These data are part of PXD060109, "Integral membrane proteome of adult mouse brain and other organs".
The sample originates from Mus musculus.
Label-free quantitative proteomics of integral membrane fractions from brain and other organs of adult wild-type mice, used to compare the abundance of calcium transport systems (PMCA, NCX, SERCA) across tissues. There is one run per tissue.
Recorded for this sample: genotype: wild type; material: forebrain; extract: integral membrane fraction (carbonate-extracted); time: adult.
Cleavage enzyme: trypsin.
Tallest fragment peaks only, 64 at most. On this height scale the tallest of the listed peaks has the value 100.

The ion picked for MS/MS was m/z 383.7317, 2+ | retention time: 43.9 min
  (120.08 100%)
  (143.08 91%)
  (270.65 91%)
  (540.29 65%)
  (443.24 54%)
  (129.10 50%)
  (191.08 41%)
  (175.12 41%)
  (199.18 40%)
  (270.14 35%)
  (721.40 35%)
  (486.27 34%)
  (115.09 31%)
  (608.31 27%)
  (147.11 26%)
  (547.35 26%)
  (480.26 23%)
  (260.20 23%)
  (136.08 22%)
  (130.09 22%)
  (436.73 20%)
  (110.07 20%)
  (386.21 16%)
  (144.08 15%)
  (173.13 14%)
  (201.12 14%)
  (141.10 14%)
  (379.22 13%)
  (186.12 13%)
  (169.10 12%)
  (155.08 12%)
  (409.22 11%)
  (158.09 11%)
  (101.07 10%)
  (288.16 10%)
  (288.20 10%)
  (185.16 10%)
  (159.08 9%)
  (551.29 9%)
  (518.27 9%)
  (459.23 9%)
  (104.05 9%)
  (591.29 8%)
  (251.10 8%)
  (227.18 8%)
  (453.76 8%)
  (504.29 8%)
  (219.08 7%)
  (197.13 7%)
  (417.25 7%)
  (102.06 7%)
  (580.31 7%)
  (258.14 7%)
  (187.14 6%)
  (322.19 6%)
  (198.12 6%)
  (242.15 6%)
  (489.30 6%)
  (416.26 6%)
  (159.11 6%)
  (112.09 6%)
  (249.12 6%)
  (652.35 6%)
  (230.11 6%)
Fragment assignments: {"175.12": "y1 +R", "386.21": "y4 +GPG", "443.24": "y5 +G", "540.29": "y6 +P", "270.65": "y6^2", "227.18": "b2 +LL", "158.09": "y1-NH3", "199.18": "a2", "112.09": "imm(R-NH3)"}
Likeliest peptide: LLPGGPGR
Confidence in the match: 0.95
Modified residues: none
Chemical formula: C34H59N11O9
Calculated mass: 765.4497 Da
Share of listed intensity explained: 26%
From protein: Transmembrane protein 178A (Tmem178a, Q9CZ16)
Taxon: Mus musculus